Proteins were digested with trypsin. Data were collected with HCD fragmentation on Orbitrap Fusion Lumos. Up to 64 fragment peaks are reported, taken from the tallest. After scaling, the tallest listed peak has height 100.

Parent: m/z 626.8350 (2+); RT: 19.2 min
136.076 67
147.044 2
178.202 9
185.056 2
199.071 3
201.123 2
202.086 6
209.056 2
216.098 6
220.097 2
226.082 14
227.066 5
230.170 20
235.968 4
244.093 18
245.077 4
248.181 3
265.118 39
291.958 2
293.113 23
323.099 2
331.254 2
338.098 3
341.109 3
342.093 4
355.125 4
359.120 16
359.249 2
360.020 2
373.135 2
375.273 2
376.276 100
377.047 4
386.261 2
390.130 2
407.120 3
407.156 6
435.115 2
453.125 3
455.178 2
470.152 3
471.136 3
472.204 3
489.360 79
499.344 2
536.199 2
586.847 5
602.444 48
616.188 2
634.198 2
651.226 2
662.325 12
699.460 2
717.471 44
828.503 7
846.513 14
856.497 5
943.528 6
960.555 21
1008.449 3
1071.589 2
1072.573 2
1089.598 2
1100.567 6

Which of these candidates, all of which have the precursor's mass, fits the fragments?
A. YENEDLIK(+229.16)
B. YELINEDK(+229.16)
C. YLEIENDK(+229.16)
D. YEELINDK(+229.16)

Selected: A, YENEDLIK(+229.16). Per candidate, the matched b and y ions number 11 for A, 4 for B, 2 for C and 4 for D.

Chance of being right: 0.99
Annotated peaks: {"imm(Y)": 136.076, "int(EN-CO)": 216.098, "int(EN-H2O)": 226.082, "int(ED-H2O)": 227.066, "intact tag": 230.170, "int(EN)": 244.093, "int(ED)": 245.077, "a2+": 265.118, "b2+": 293.113, "int(NED-H2O)": 341.109, "int(ENE-H2O)": 355.125, "int(NED)": 359.120, "y1-NH3+": 359.249, "int(ENE)": 373.135, "y1+": 376.276, "b3-NH3+": 390.130, "b3+": 407.156, "int(NEDL)": 472.204, "y2+": 489.360, "b4+": 536.199, "y3+": 602.444, "b5-NH3+": 634.198, "b5+": 651.226, "y4-H2O+": 699.460, "y4+": 717.471, "y5-H2O+": 828.503, "y5+": 846.513, "y6-NH3+": 943.528, "y6+": 960.555, "y7-H2O+": 1071.589, "y7-NH3+": 1072.573, "y7+": 1089.598}